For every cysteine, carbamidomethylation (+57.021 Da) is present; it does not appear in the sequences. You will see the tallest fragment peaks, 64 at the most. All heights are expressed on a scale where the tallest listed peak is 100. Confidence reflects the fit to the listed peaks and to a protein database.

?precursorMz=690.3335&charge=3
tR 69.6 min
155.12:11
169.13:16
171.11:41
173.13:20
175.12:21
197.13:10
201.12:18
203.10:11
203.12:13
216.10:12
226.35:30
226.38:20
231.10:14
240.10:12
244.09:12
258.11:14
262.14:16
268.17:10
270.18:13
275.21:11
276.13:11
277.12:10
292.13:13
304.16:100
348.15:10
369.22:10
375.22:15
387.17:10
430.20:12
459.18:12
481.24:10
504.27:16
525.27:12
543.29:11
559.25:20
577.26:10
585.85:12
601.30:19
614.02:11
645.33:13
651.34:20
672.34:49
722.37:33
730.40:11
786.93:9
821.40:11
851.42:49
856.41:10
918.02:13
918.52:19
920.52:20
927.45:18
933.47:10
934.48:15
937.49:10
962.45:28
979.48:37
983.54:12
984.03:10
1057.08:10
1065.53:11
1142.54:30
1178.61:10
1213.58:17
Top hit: GIVDQSQQAYQEAFEIS(fo)K
Assignment confidence: fairly high, 90%
Theoretical neutral mass: 2067.9749 Da | Precursor error: +1.8 ppm | Intensity explained: 34% | Backbone bonds with an ion: 11 of 17 | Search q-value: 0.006 | Source protein: 14-3-3 protein zeta/delta (YWHAZ, P63104) | Order not shown by the fragments: G1-I2, D4-Q8, S17-K18
Fragment ions: b2 at 171.11 | y2 at 262.14 | b3 at 270.18 | int(EAF) at 348.15 | y3 at 375.22 | int(VDQS) at 430.20 | int(DQSQ) at 459.18 | y8-18^2+ at 481.24 | y4 at 504.27 | y5 at 651.34 | y6 at 722.37 | y7 at 851.42 | b8 at 856.41 | b9 at 927.45 | y8-17 at 962.45 | y8 at 979.48 | y9 at 1142.54 | y10 at 1213.58

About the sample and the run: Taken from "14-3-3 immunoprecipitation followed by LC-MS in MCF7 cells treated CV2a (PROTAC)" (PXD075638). Sample origin: Homo sapiens. The study tests whether a molecular glue-based PROTAC (CV2a), linking a 14-3-3/ERα stabilizer to a VHL ligand, stabilizes the 14-3-3/ERα complex in cells. MCF7 cells were treated with vehicle (DMSO) or 10 µM CV2a for 6 or 24 h, and endogenous 14-3-3 was immunoprecipitated and its interactors were profiled by label-free LC-MS/MS. Conditions of this sample: strain: MCF7; material: cells; extract: pan-14-3-3 immunoprecipitation. Digestion: trypsin. These are HCD spectra acquired on Orbitrap Exploris 480.